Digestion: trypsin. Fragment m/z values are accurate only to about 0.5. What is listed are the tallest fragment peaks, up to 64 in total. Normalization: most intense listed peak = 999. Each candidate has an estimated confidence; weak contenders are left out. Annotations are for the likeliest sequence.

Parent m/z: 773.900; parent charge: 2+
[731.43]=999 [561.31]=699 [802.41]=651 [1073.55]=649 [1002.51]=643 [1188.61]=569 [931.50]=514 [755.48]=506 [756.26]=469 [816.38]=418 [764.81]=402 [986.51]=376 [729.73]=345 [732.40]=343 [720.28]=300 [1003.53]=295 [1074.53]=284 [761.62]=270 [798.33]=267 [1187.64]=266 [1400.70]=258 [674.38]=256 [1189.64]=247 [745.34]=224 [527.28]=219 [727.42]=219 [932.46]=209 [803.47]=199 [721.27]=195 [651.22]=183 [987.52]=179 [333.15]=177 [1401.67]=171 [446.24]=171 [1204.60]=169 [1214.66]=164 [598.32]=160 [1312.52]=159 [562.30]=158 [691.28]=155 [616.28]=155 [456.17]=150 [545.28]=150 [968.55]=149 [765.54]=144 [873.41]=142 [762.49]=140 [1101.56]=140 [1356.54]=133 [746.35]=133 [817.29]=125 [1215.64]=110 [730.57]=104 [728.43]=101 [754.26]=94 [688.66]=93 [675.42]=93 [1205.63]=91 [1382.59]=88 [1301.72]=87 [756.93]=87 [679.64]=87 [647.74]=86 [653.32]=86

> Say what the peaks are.
333.15 [y_2] | 446.24 [y_3] | 561.31 [y_4] | 674.38 [y_5] | 731.43 [y_6] | 802.41 [y_7] | 931.50 [y_8] | 1002.51 [y_9] | 1073.55 [y_10] | 1204.60 [y_11] | 653.32 [y_12^2+] | 545.28 [b_6] | 616.28 [b_7] | 745.34 [b_8] | 816.38 [b_9] | 873.41 [b_10] | 986.51 [b_11] | 1101.56 [b_12] | 1214.66 [b_13] | 1400.70 [b_14] | 456.17 [b_5-H2O] | 527.28 [b_6-H2O] | 598.32 [b_7-H2O] | 727.42 [b_8-H2O] | 798.33 [b_9-H2O] | 968.55 [b_11-H2O] | 1382.59 [b_14-H2O] | 764.81 [parent-H2O^2+] | 562.30 [y_4 iso1] | 675.42 [y_5 iso1] | 728.43 [b_8-H2O iso1] | 732.40 [y_6 iso1] | 746.35 [b_8 iso1] | 803.47 [y_7 iso1] | 817.29 [b_9 iso1] | 932.46 [y_8 iso1] | 987.52 [b_11 iso1] | 1003.53 [y_9 iso1] | 1074.53 [y_10 iso1] | 1205.63 [y_11 iso1] | 1215.64 [b_13 iso1] | 1401.67 [b_14 iso1]

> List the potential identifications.
GIATMAAEAGIDLWK (confident, 99%)

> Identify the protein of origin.
Large ribosomal subunit protein bL28c (CHLRE_06g265800v5, A8HWS8), residues 95 to 109.

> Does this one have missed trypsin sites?
It has none.

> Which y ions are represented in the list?
y2, y3, y4, y5, y6, y7, y8, y9, y10, y11 and y12.